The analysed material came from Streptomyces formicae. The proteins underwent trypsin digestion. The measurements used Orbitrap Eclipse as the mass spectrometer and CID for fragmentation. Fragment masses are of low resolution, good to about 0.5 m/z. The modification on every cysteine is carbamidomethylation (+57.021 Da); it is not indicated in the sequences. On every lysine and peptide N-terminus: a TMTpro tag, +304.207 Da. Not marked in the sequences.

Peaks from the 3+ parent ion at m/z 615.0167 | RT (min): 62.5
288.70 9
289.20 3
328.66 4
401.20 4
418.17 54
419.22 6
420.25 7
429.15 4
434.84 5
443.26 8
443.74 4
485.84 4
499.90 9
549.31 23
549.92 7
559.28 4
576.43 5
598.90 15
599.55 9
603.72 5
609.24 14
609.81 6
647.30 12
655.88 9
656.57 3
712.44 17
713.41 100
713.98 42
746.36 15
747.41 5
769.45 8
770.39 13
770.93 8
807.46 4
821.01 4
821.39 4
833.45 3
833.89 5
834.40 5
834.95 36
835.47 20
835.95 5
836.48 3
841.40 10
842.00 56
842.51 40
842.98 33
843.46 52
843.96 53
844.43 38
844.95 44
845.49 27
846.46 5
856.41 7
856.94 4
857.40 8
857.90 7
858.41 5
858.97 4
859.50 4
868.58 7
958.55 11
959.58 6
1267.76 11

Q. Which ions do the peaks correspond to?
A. 288.70 [b2^2+], 401.20 [y3-NH3], 418.17 [y3], 419.22 [y3 isotope], 420.25 [b1], 443.26 [b5^2+], 499.90 [b6^2+], 549.31 [b7^2+], 559.28 [b2-NH3], 576.43 [b2], 598.90 [b8^2+], 609.24 [precursor-H2O^3+], 647.30 [y5], 655.88 [b9^2+], 712.44 [y12^2+], 713.41 [b10^2+], 746.36 [y6], 747.41 [y6 isotope], 769.45 [b4-NH3], 770.39 [b11^2+], 834.95 [b12^2+], 868.58 [b5-NH3], 958.55 [y8], 959.58 [y8 isotope], 1267.76 [y11]

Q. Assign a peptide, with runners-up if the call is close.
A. DRPLVIVVNDNER
Confidence: almost certain, 99%

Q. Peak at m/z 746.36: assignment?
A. m/z 746.36 is labelled y6, which refers to the last 6 residues (VNDNER), charge 1+.

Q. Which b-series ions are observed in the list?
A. b1, b2, b5, b6, b7, b8, b9, b10, b11 and b12.

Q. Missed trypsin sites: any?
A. None were missed.